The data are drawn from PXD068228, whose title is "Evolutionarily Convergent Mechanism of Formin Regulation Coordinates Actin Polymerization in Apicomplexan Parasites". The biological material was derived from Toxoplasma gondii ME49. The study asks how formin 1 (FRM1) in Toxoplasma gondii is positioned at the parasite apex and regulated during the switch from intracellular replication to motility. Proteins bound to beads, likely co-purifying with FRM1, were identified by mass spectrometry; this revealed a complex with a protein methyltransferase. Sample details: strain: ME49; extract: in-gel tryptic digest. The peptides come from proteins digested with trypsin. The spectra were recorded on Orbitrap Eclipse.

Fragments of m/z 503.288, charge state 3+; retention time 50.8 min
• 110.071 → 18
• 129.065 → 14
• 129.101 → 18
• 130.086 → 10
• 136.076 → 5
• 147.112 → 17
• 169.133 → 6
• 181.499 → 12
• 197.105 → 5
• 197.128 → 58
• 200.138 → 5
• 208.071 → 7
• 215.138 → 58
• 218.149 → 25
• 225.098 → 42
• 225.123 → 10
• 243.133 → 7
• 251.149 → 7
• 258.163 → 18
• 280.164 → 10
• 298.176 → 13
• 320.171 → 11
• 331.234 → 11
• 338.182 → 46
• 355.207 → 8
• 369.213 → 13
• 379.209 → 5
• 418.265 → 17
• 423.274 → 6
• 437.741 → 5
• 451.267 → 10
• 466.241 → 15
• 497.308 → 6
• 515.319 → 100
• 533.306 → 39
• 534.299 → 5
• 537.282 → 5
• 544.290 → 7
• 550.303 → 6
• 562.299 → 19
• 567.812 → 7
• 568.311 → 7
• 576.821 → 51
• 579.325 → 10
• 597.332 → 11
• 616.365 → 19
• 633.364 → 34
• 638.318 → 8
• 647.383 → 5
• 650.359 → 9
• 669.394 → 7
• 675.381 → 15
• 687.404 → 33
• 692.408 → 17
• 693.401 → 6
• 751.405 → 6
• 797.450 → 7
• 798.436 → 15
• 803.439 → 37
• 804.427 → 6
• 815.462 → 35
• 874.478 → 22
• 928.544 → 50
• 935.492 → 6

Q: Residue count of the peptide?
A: Length: 14 residues.

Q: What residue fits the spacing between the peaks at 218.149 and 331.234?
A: Measured gap 113.085 versus residue mass 113.084: a match to leucine or isoleucine (L/I).

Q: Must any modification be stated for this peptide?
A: The answer is no.

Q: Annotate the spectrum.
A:
mz,ion
147.112,y1
218.149,y2
331.234,y3
418.265,y4
515.319,y5
258.163,y5²⁺
616.365,y6
687.404,y7
815.462,y8
928.544,y9
533.306,y10²⁺
576.821,y11²⁺
633.364,y12²⁺
243.133,b2
129.101,y1-H2O
130.086,y1-NH3
200.138,y2-H2O
497.308,y5-H2O
669.394,y7-H2O
797.450,y8-H2O
798.436,y8-NH3
567.812,y11-H2O²⁺
568.311,y11-NH3²⁺
225.123,b2-H2O
562.299,b5-H2O
675.381,b6-H2O
803.439,b7-H2O
804.427,b7-NH3
874.478,b8-H2O
437.741,b8-H2O²⁺
537.282,b10-NH3²⁺
215.138,a2
197.105,SH-CO internal
225.098,SH internal
251.149,HL internal
280.164,PSL-H2O internal
298.176,PSL internal
320.171,ISH-H2O internal
338.182,ISH internal
369.213,PSLA internal
379.209,HLQ internal
451.267,IISH internal
466.241,SHLQ internal
110.071,H immonium

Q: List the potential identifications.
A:
  EIISHLQATPSLAK (secure, 99%)

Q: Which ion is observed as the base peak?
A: Ion y5 is the peak at m/z 515.319: the last 5 residues (PSLAK), charge 1+.